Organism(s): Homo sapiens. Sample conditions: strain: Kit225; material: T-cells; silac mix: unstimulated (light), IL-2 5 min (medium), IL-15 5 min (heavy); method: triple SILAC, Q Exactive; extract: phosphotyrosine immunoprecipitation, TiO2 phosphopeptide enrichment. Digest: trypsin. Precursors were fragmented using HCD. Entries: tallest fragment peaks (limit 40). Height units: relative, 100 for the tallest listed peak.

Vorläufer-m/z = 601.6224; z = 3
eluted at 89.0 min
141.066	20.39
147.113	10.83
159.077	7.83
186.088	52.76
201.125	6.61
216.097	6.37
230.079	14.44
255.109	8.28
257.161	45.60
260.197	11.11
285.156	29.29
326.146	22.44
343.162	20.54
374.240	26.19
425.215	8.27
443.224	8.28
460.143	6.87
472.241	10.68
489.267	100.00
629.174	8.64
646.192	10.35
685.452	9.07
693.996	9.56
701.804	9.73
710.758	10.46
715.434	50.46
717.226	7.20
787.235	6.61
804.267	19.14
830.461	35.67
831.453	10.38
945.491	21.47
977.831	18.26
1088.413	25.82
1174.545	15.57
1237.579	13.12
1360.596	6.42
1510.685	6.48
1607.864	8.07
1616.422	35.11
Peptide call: GGAVSAGEDNDDLIDNLK (confidence 99%)
Monoisotopic mass: 1801.8330 Da; Precursor error: +6.9 ppm; Protein: Protein-L-isoaspartate O-methyltransferase domain-containing protein 1 (PCMTD1, Q96MG8); Protein positions: 2-19; Neutral mass: 1801.845 Da; Order not fixed by the main ion series: G1-A3, S5-A6, G7-N10
Explained peaks: 147.113 [y1], 260.197 [y2], 374.240 [y3], 489.267 [y4], 715.434 [y6], 830.461 [y7], 945.491 [y8], 186.088 [b3], 285.156 [b4], 443.224 [b6], 1088.413 [b12], 472.241 [y4-NH3], 425.215 [b6-H2O], 257.161 [a4], 141.066 [int SA-H2O], 159.077 [int SA], 216.097 [int SAG], 230.079 [int DN], 343.162 [int IDN]